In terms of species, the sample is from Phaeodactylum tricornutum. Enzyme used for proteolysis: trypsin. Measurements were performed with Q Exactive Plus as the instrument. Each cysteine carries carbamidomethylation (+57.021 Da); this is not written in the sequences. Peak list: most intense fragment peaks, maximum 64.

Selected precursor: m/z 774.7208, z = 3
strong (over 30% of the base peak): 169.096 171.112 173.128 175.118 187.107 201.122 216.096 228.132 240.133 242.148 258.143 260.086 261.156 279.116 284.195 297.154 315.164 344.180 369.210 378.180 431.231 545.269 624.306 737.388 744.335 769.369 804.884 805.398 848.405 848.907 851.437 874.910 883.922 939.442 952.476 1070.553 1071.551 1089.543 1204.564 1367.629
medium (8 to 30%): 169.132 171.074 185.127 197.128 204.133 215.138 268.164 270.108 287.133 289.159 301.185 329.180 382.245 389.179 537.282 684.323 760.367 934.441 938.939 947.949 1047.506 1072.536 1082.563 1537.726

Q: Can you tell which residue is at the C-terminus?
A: Residue: arginine (R).

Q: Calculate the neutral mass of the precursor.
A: The expression (m/z − 1.00728) × 3 evaluates to 2321.141 Da.

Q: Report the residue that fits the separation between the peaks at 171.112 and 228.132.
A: The peaks are 57.020 apart, matching glycine (G) with residue mass 57.021.

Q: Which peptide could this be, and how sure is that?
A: GLGSLQASAGLYDHTNLSTFGGR
Conf.: 99%

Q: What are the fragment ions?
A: 171.112 -> b2, 173.128 -> int SL-CO, 175.118 -> y1, 201.122 -> int SL, 216.096 -> int TN, 228.132 -> b3, 240.133 -> int LGS-H2O, 242.148 -> int LQ, 258.143 -> int LGS, 287.133 -> int QAS, 289.159 -> y3, 297.154 -> b4-H2O, 315.164 -> b4, 329.180 -> int SLQ, 545.269 -> y10^2, 624.306 -> y6, 684.323 -> y12^2, 737.388 -> y7, 760.367 -> y14-H2O^2, 769.369 -> y14^2, 804.884 -> y15^2, 848.405 -> y16^2, 848.907 -> y16^2 13C, 851.437 -> y8, 874.910 -> y17-H2O^2, 883.922 -> y17^2, 938.939 -> y18-H2O^2, 939.442 -> y18-NH3^2, 947.949 -> y18^2, 952.476 -> y9, 1089.543 -> y10, 1204.564 -> y11, 1367.629 -> y12, 1537.726 -> y14

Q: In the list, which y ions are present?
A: y1, y3, y6, y7, y8, y9, y10, y11, y12, y14, y15, y16, y17 and y18.

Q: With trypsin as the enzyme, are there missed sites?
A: None present.

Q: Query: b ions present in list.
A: b2, b3 and b4.